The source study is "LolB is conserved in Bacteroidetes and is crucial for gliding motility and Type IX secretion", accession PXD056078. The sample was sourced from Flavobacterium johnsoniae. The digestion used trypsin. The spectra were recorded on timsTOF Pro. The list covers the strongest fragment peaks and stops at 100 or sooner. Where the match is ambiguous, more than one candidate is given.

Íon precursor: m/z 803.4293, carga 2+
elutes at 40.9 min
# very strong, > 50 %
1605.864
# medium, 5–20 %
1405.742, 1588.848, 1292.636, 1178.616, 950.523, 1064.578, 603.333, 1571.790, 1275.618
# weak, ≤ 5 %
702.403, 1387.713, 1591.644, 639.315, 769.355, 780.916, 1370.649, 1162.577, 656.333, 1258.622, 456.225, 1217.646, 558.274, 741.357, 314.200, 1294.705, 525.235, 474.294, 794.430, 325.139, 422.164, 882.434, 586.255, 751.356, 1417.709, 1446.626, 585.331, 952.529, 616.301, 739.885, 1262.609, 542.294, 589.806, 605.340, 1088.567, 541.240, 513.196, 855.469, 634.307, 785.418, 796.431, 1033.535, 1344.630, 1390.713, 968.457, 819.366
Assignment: SIINNNFTVEEVVK
Estimated confidence: firm, 99%
Molecular formula: C71H116N18O24; Calculated monoisotopic mass: 1604.8410 Da; Precursor error: +1.9 ppm; Intensity explained: 33%; Bond coverage: 8 of 13; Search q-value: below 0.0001; Protein match: Indole-3-glycerol phosphate synthase (trpC, A0A1M5JC63); Protein positions: 63-76; Species: Flavobacterium johnsoniae; Measured neutral mass: 1604.844 Da
Assigned peaks: 474.294 y4; 603.333 y5; 702.403 y6; 950.523 y8; 1064.578 y9; 1178.616 y10; 589.806 y10++; 1292.636 y11; 1405.742 y12; 542.294 b5; 656.333 b6; 585.331 y5-H2O; 1275.618 y11-NH3; 1387.713 y12-H2O; 639.315 b6-NH3; 794.430 parent-H2O++